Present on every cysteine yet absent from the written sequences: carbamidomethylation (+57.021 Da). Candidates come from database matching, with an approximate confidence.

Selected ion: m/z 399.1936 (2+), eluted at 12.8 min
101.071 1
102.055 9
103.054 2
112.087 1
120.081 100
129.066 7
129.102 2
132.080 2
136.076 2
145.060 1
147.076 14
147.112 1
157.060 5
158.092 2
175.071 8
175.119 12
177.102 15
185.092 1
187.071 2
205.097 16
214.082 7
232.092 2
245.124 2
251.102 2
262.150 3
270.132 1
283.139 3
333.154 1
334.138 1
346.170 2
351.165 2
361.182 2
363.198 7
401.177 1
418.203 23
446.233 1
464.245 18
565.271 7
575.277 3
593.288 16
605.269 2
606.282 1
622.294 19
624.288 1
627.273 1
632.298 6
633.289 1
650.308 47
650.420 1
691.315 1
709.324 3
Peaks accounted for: 175.119 y1; 262.150 y2; 363.198 y3; 464.245 y4; 593.288 y5; 650.308 y6; 205.097 b2; 334.138 b3; 158.092 y1-NH3; 245.124 y2-NH3; 346.170 y3-NH3; 446.233 y4-H2O; 575.277 y5-H2O; 632.298 y6-H2O; 177.102 a2; 187.071 int GE; 102.055 E immonium; 112.087 R-NH3 immonium; 120.081 F immonium
ID: FGETTSR
Probability: 0.99
Theoretical neutral mass: 796.3715 Da; Explained intensity: 67%; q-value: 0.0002; Protein: Uncharacterized protein (MARPO_0030s0051, A0A2R6X872); Residues: 351-357; Measured neutral mass: 796.373 Da
Further peaks fit a co-eluting peptide: SSGFGADR (2+, m/z 398.68): 175.071 b2; 232.092 b3; 361.182 y3; 418.203 y4; 565.271 y5; 622.294 y6; 709.324 y7

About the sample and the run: Organism(s): Marchantia polymorpha. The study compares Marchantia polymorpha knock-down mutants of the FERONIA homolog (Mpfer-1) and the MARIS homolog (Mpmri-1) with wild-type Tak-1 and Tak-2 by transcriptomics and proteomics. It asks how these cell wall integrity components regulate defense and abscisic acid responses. Enzyme used for proteolysis: trypsin. Data were collected with HCD fragmentation on Q Exactive Plus.